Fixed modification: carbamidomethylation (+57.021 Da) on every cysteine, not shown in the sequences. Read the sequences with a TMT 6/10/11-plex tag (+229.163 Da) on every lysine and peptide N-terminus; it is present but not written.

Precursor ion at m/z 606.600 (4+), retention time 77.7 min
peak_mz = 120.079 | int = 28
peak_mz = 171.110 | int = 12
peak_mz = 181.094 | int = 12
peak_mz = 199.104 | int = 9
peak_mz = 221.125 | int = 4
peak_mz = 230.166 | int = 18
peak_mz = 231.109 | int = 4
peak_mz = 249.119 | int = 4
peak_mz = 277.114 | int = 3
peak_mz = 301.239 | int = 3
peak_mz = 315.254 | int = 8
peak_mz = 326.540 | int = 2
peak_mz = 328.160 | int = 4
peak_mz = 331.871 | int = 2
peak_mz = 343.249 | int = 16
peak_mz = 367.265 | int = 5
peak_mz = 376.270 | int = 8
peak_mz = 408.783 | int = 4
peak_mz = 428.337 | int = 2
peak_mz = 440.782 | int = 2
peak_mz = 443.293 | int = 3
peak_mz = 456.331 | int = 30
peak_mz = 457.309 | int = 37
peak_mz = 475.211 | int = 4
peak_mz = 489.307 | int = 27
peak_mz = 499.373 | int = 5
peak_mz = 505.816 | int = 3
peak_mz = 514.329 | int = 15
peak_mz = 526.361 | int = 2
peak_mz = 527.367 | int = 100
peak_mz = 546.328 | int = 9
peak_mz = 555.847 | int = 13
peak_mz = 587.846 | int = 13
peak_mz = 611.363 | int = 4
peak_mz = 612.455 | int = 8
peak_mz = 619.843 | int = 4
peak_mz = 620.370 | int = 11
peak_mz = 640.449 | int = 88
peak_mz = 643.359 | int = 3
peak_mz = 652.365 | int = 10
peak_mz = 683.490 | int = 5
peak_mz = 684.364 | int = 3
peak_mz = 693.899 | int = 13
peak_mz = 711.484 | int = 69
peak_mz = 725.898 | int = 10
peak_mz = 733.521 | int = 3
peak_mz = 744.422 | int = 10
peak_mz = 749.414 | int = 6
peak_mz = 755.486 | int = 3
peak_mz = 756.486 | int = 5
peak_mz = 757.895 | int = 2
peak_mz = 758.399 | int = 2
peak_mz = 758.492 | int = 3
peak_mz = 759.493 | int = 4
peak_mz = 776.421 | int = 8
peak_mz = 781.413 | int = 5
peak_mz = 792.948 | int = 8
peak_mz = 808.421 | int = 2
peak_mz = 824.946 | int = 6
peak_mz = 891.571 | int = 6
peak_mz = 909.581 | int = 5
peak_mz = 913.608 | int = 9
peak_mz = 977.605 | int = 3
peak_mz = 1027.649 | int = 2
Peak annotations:
m/z 376.270: y1 +K
m/z 733.521: y2 +K
m/z 367.265: y2(2+)
m/z 440.782: y3(2+) +M(+15.99)
m/z 977.605: y4 +P
m/z 489.307: y4(2+)
m/z 326.540: y4(3+)
m/z 546.328: y5(2+) +N
m/z 619.843: y6(2+) +M(+15.99)
m/z 684.364: y7(2+) +E
m/z 757.895: y8(2+) +F
m/z 808.421: y9(2+) +T
m/z 343.249: b1 +I
m/z 456.331: b2 +L
m/z 527.367: b3 +A
m/z 640.449: b4 +L
m/z 711.484: b5 +A
m/z 909.581: b7 +PT
m/z 408.783: y3-CH4SO(2+)
m/z 913.608: y4-CH4SO
m/z 457.309: y4-CH4SO(2+)
m/z 1027.649: y5-CH4SO
m/z 514.329: y5-CH4SO(2+)
m/z 587.846: y6-CH4SO(2+)
m/z 652.365: y7-CH4SO(2+)
m/z 725.898: y8-CH4SO(2+)
m/z 776.421: y9-CH4SO(2+)
m/z 891.571: b7-H2O
m/z 315.254: a1
m/z 428.337: a2
m/z 499.373: a3
m/z 612.455: a4
m/z 683.490: a5
m/z 171.110: internal-PT-CO
m/z 181.094: internal-PT-H2O
m/z 199.104: internal-PT
m/z 221.125: internal-TF-CO
m/z 231.109: internal-TF-H2O
m/z 249.119: internal-TF
m/z 277.114: internal-FE
m/z 475.211: internal-PTFE
m/z 120.079: F immonium
m/z 230.166: tag ion
m/z 758.399: y8(2+) isotope
Best candidate: ILALAPTFEM(+15.99)NPM(+15.99)KK (near certain, 99%)
PTMs: oxidation on M10 and oxidation on M13; Matched intensity: 85%; Bond coverage: 14 of 14; Protein: Contactin-1 (Cntn1, P12960); Protein's organism: Mus musculus; Observed mass: 2422.371 Da; Residues whose order the peaks leave open: none

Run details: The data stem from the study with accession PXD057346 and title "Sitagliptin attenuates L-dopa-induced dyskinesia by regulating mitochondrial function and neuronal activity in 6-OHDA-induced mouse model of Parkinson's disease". Source organism: Mus musculus. The sample: run type: fraction series; material: striatum; mixed conditions: vehicle + L-dopa and sitagliptin + L-dopa; fraction: fraction 07. The digestion used trypsin. Acquisition: HCD on Orbitrap Exploris 240.